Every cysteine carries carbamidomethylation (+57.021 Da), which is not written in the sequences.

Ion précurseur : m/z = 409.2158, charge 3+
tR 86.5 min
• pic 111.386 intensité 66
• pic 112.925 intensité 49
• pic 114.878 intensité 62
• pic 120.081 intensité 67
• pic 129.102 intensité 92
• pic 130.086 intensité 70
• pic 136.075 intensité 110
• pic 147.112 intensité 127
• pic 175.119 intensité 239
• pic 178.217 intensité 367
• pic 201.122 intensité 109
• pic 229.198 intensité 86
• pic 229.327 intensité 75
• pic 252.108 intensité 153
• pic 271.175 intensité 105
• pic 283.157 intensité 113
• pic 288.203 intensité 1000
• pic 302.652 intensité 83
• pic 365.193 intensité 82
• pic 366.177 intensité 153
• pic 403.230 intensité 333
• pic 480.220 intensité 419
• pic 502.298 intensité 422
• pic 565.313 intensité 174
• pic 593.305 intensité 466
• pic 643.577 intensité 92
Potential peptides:
* DLHNLMVDLR (confidence 99%)
Modified residues: none
Molecular formula: C52H88N16O16S
Calculated mass: 1224.6285 Da
Precursor error: -2.4 ppm
Bonds covered: 7 of 9
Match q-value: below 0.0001
From protein: Mitochondrial potassium channel (CCDC51, Q96ER9)
Residues: 261-270
Measured neutral mass: 1224.626 Da
Order not shown by the fragments: D1-H3
Interpreted peaks:
- 175.119: y1
- 201.122: a2
- 252.108: int. HN
- 271.175: y2-NH3
- 288.203: y2
- 365.193: int. LHN
- 366.177: b3
- 403.230: y3
- 480.220: b4
- 502.298: y4
- 565.313: a5
- 593.305: b5

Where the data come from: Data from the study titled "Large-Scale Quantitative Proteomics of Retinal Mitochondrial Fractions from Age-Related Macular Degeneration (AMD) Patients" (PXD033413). The sample comes from Homo sapiens. Sample conditions: material: retinal pigment epithelium, organelle-enriched fraction; clinical group: early AMD (Minnesota Grading System stage 2). For digestion, trypsin was used. Measurements were performed with Orbitrap Fusion Lumos as the instrument.